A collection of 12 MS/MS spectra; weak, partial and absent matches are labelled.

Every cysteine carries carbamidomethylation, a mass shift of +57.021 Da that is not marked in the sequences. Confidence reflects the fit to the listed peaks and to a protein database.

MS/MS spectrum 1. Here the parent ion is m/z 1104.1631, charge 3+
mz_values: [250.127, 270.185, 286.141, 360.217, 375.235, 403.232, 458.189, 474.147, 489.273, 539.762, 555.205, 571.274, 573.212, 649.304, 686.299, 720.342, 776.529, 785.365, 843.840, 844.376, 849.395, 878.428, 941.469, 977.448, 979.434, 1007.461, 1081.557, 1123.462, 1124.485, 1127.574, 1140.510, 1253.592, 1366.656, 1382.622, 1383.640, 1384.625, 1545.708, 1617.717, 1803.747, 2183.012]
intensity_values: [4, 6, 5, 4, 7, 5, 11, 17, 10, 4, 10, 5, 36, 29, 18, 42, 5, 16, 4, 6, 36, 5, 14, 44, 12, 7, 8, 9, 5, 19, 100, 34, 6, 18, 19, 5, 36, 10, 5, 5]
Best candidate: DGDDAVIVGVFSSDEDAAYEIYQEACNSLR isolated at M+2
Match confidence: 99%
Modifications: only the fixed ones
Cleavages seen: 16 of 29
Annotated peaks: 286.141 -> internal DAV; 375.235 -> y_3; 403.232 -> internal VGVF; 474.147 -> b_5; 489.273 -> y_4; 555.205 -> b_6-H2O; 573.212 -> b_6; 649.304 -> y_5; 686.299 -> b_7; 720.342 -> y_6; 785.365 -> b_8; 844.376 -> y_14++; 849.395 -> y_7; 941.469 -> b_10; 977.448 -> y_8; 1123.462 -> y_9-NH3; 1140.510 -> y_9; 1253.592 -> y_10; 1382.622 -> y_11; 1545.708 -> y_12

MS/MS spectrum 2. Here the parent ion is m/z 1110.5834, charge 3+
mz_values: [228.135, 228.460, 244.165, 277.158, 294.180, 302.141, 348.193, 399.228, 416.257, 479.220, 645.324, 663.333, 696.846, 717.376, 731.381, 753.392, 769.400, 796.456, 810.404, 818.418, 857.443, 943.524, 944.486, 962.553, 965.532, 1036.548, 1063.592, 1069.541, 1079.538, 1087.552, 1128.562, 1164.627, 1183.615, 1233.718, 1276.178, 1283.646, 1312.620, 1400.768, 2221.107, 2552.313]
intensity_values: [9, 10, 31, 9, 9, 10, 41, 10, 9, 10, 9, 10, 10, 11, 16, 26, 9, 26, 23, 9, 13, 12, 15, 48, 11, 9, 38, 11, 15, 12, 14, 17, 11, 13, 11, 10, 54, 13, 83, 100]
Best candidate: ALYLSDLPDFTFSEITLSEIKFPEINVPK isolated at M+3
Match confidence: 90%
Modifications: none
Cleavages seen: 7 of 28
Annotated peaks: 244.165 -> y_2; 348.193 -> b_3; 645.324 -> b_6-H2O; 663.333 -> b_6; 796.456 -> y_7; 943.524 -> y_8; 1183.615 -> b_21-H2O++; 1276.178 -> y_22++; 1400.768 -> y_12

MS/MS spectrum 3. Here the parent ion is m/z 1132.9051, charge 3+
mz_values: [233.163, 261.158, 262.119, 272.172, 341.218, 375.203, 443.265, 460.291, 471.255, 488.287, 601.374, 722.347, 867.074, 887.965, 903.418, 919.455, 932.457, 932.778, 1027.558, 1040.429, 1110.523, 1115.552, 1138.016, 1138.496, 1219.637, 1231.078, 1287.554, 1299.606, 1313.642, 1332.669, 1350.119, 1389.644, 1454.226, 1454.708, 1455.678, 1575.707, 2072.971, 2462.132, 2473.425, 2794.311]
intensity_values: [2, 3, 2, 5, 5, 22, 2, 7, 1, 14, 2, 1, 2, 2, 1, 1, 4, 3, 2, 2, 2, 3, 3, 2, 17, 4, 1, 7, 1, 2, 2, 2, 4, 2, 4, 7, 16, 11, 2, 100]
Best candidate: IFNLLPVHSVSDYPYSVEDGQACLYVRPR isolated at M+2
Match confidence: 90%
Modifications: only the fixed ones
Cleavages seen: 10 of 28
Annotated peaks: 233.163 -> a_2; 261.158 -> b_2; 262.119 -> internal FN; 272.172 -> y_2; 341.218 -> internal NLL; 375.203 -> b_3; 460.291 -> a_4; 471.255 -> b_4-NH3; 488.287 -> b_4; 601.374 -> b_5; 1138.016 -> y_19++; 1219.637 -> y_10; 1231.078 -> y_21++; 1299.606 -> y_22++; 1454.226 -> y_25++; 2072.971 -> y_17; 2794.311 -> y_24

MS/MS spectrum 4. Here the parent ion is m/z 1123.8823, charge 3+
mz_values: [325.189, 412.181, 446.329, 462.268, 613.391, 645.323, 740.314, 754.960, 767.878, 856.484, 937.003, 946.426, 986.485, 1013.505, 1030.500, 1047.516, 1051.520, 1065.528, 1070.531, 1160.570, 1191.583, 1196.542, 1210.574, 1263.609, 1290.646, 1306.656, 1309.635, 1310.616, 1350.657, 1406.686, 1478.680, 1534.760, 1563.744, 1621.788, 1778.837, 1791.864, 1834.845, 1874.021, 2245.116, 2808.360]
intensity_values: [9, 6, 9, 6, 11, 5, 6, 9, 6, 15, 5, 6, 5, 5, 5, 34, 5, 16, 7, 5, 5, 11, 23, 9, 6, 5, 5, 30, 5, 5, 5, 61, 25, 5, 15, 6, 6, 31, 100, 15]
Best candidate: GVAEETVHELMNPDAQLPQVYPNAADLYQR isolated at M+1
Match confidence: 60%
Annotated peaks: 412.181 -> internal PDAQ; 767.878 -> y_13++; 1030.500 -> b_19++; 1047.516 -> y_9; 1065.528 -> b_10; 1196.542 -> b_11; 1210.574 -> y_10; 1309.635 -> y_11; 1310.616 -> b_12; 1534.760 -> y_13; 1834.845 -> b_17

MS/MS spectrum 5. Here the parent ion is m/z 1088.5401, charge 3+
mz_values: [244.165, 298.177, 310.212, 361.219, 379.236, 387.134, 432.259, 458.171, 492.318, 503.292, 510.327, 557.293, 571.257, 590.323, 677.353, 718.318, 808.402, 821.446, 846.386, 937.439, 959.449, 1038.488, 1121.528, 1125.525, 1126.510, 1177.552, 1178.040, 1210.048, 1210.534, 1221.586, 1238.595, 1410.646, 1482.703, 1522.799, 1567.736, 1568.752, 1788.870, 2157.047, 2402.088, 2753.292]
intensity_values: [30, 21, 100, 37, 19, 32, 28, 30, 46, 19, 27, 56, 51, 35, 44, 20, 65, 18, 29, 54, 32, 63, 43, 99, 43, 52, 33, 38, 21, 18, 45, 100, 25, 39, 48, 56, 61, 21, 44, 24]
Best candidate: SIPLVPELSLQNSQTSSAGDLSTEMSSAASVR isolated at M+1
Match confidence: 80%
Other contenders: SIPLVPELSLQN[Deamidated]SQTSSAGDLSTEMSSAASVR (5%)
The extra dalton could be deamidation or an isotope peak.
Annotated peaks for the first candidate: 298.177 -> b_3; 310.212 -> internal PLV; 361.219 -> y_3; 432.259 -> y_4; 492.318 -> b_5-H2O; 503.292 -> y_5; 510.327 -> b_5; 590.323 -> y_6; 677.353 -> y_7; 808.402 -> y_8; 937.439 -> y_9; 1038.488 -> y_10; 1125.525 -> y_11; 1221.586 -> y_12-NH3; 1238.595 -> y_12; 1410.646 -> y_14; 1568.752 -> y_16; 2753.292 -> y_27

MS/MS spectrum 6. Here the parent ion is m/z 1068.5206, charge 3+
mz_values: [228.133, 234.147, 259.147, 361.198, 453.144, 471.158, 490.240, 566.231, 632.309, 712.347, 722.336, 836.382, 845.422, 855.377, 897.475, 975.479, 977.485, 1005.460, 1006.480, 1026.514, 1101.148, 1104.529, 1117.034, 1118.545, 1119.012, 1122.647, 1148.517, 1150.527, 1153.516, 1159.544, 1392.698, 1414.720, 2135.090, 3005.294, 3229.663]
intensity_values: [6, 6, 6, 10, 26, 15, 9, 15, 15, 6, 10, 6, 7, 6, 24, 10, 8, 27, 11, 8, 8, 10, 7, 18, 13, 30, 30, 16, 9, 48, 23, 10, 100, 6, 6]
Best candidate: VVNAPIFHVNADDPEAVM[Oxidation]YVCNVAAEWR isolated at M+1
Match confidence: 85%
Modifications: oxidation on M18
Cleavages seen: 7 of 27
Annotated peaks: 361.198 -> y_2; 490.240 -> y_3; 632.309 -> y_5; 845.422 -> y_7; 1005.460 -> y_8; 1104.529 -> y_9; 1392.698 -> b_13

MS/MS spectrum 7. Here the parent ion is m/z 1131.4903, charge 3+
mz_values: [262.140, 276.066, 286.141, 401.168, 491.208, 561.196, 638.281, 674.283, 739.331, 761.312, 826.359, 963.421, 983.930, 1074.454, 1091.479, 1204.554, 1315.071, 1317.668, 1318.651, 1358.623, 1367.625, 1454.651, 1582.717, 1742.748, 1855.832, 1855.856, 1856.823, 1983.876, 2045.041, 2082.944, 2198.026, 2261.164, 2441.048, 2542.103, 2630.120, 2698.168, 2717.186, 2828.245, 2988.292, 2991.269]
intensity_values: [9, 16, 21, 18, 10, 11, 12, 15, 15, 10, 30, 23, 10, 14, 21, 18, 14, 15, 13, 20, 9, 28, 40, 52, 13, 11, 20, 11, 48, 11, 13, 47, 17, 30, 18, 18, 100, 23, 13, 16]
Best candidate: DAVDCLSSTDENVQLCGASYIQHSTFNDDK isolated at M+3
Match confidence: 95%
Modifications: only the fixed ones
Cleavages seen: 22 of 29
Annotated peaks: 262.140 -> y_2; 276.066 -> internal DC; 286.141 -> b_3; 401.168 -> b_4; 491.208 -> y_4; 561.196 -> b_5; 638.281 -> y_5; 674.283 -> b_6; 739.331 -> y_6; 761.312 -> b_7; 826.359 -> y_7; 963.421 -> y_8; 983.930 -> y_17-NH3++; 1074.454 -> y_9-NH3; 1091.479 -> y_9; 1204.554 -> y_10; 1315.071 -> y_23++; 1367.625 -> y_11; 1454.651 -> y_12; 1582.717 -> y_14; 1742.748 -> y_15; 1855.832 -> y_16; 1856.823 -> y_16 isotope; 1983.876 -> y_17; 2082.944 -> y_18; 2441.048 -> y_21; 2542.103 -> y_22; 2698.168 -> y_24-H2O

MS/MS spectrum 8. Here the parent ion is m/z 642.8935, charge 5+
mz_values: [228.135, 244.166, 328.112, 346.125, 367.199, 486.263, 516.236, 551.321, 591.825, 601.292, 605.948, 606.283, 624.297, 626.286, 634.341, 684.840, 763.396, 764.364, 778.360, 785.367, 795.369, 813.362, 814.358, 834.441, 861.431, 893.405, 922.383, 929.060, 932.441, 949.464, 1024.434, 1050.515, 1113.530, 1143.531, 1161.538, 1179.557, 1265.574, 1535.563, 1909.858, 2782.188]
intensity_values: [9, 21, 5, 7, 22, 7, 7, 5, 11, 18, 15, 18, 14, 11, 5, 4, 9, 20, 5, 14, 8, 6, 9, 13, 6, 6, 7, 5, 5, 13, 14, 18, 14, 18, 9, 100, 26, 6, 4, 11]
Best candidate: INTVGPTGHDSTDAHGQHVEYTEYN[Deamidated]NQPK
Match confidence: 50%
Other contenders: INTVGPTGHDSTDAHGQHVEYTEYNN[Deamidated]QPK (5%)
The doubt is over which residue is modified.
Annotated peaks for the first candidate: 228.135 -> b_2; 244.166 -> y_2; 486.263 -> y_4; 601.292 -> y_5; 764.364 -> y_6; 893.405 -> y_7

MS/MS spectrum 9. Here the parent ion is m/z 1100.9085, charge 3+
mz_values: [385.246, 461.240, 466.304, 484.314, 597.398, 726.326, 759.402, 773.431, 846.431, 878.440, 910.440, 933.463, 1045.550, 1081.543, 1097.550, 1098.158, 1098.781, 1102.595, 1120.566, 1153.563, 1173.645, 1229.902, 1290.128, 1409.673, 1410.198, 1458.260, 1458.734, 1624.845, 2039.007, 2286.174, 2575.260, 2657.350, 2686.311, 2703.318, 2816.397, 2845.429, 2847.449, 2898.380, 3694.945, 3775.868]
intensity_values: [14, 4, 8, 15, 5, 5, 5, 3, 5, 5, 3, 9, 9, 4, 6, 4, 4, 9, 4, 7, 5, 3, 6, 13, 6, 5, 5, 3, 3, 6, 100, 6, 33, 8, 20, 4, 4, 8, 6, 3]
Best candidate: SLALVIQPTAGGEQYFPVAHTCFNLLDLPK isolated at M+1
Match confidence: 60%
Annotated peaks: 385.246 -> b_4; 466.304 -> b_5-H2O; 484.314 -> b_5; 597.398 -> b_6; 1153.563 -> y_20++; 1458.260 -> y_26++; 1624.845 -> y_14; 2575.260 -> y_23; 2686.311 -> y_24-NH3; 2703.318 -> y_24; 2816.397 -> y_25

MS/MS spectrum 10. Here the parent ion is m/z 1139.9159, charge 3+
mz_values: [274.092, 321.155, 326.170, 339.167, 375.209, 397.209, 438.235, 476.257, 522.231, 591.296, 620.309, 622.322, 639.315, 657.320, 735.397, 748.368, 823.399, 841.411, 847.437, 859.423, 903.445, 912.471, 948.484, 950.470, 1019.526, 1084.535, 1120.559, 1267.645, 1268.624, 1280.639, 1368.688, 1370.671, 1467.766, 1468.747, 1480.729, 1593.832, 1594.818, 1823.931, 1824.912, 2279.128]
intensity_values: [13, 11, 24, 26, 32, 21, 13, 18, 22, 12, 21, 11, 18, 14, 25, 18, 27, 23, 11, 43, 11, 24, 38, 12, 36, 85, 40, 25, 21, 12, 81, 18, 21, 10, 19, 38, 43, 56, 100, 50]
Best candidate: EPPSFVTTPQPVEALPGTTVTFTATVQGSTPMK isolated at M+1
Match confidence: 98%
Modifications: none
Cleavages seen: 17 of 32
Annotated peaks: 326.170 -> internal PVE; 375.209 -> y_3; 397.209 -> internal PVEA; 476.257 -> y_4; 620.309 -> y_6; 622.322 -> internal PQPVEA; 639.315 -> b_6-H2O; 657.320 -> b_6; 748.368 -> y_7; 841.411 -> b_8-H2O; 847.437 -> y_8; 859.423 -> b_8; 912.471 -> y_18++; 948.484 -> y_9; 1019.526 -> y_10; 1084.535 -> b_10; 1120.559 -> y_11; 1267.645 -> y_12; 1280.639 -> b_12; 1368.688 -> y_13; 1467.766 -> y_14; 1480.729 -> b_14; 1593.832 -> b_15; 1823.931 -> y_18; 2279.128 -> b_22-H2O

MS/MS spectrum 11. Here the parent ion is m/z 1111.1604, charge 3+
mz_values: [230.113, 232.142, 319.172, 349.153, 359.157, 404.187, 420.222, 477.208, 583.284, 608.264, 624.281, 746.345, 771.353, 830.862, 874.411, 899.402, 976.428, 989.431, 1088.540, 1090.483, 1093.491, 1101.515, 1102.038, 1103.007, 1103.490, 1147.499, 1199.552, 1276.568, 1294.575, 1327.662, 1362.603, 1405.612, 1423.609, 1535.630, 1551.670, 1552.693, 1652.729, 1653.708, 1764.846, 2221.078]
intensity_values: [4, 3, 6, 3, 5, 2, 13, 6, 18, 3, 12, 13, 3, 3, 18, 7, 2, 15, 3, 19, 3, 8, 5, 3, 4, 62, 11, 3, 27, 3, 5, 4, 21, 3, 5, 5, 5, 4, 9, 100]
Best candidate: YGQQFFQSGGVYNTTTQEFGTDQYYTSGR isolated at M+1
Match confidence: 98%
Modifications: none
Cleavages seen: 20 of 28
Annotated peaks: 230.113 -> internal TQ; 232.142 -> y_2; 319.172 -> y_3; 349.153 -> b_3; 359.157 -> internal TQE; 420.222 -> y_4; 477.208 -> b_4; 583.284 -> y_5; 624.281 -> b_5; 746.345 -> y_6; 771.353 -> b_6; 874.411 -> y_7; 899.402 -> b_7; 976.428 -> y_17-NH3++; 989.431 -> y_8; 1090.483 -> y_9; 1147.499 -> y_10; 1199.552 -> b_11; 1276.568 -> y_11-H2O; 1294.575 -> y_11; 1362.603 -> b_12; 1405.612 -> y_12-H2O; 1423.609 -> y_12; 1551.670 -> y_13; 1652.729 -> y_14

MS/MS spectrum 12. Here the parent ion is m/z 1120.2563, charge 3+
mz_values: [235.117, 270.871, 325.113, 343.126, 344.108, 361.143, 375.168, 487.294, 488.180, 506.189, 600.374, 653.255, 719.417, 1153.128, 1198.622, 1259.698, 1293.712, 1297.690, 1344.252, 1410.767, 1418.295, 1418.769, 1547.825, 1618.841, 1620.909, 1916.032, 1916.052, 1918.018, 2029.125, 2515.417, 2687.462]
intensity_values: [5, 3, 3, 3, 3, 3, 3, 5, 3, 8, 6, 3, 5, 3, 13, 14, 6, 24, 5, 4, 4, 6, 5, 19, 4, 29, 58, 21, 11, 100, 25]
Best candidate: ESGSYFTAPLLYLPSIAHIVYTNVLGNVYR isolated at M+1
Match confidence: 90%
Modifications: none
Cleavages seen: 11 of 29
Annotated peaks: 343.126 -> b_4-H2O; 506.189 -> b_5-H2O; 600.374 -> internal PLLYL; 653.255 -> b_6-H2O; 1153.128 -> y_20++; 1198.622 -> y_10; 1293.712 -> y_23++; 1297.690 -> y_11; 1344.252 -> y_24++; 1410.767 -> y_12; 1547.825 -> y_13; 1618.841 -> y_14; 1916.032 -> y_17; 2029.125 -> y_18; 2515.417 -> y_22; 2687.462 -> y_24

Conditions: organism=Danio rerio. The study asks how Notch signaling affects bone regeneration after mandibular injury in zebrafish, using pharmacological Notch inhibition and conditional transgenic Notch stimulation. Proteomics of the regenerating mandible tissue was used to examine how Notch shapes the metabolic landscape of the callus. Homogenized mandible tissue protein (200 µg) digested by FASP with LysC and trypsin, C18 desalted; nanoUPLC 180 min reversed-phase gradient on Q Exactive HF, positive ESI, Top15 data-dependent HCD. Proteins were cut into peptides with trypsin. The mass spectrometer used for acquisition was Q Exactive HF. Processing: isotope clusters collapsed and converted to charge 1; other peaks left as measured.